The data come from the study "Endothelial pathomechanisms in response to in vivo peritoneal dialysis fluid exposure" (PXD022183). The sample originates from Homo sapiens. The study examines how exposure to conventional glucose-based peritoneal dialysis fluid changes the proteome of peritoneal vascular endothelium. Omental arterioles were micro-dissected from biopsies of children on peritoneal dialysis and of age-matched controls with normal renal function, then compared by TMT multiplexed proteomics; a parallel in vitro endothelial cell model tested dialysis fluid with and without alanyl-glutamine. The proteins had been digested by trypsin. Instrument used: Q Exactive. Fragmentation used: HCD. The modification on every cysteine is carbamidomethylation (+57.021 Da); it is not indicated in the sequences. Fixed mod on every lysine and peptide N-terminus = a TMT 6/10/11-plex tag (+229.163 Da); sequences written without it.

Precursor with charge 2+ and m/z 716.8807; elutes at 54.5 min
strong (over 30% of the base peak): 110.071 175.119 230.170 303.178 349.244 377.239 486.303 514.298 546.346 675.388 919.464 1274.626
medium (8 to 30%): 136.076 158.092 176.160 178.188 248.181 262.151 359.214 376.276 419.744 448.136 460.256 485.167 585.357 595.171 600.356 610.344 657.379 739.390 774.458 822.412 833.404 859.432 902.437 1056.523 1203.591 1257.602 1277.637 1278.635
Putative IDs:
#1 FHPGLGYEQR [0.99]
Formula: C63[13C]4H98N17[15N]O17
Monoisotopic mass: 1431.7462 Da
Precursor mass error: +0.5 ppm
Cleavages seen: 6 of 9
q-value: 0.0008
Source protein: Prostaglandin F2 receptor negative regulator (PTGFRN, Q9P2B2)
Residues: 205-214
Protein's organism: Homo sapiens
Marked peaks:
y1+ 175.12
y2+ 303.18
y7+ 822.41
y8+ 919.46
y9+ 1056.52
b1+ 377.24
b2+ 514.30
b6++ 419.74
y1-NH3+ 158.09
y8-NH3+ 902.44
a1+ 349.24
a2+ 486.30
immonium H 110.07
immonium Y 136.08
cleaved tag 230.17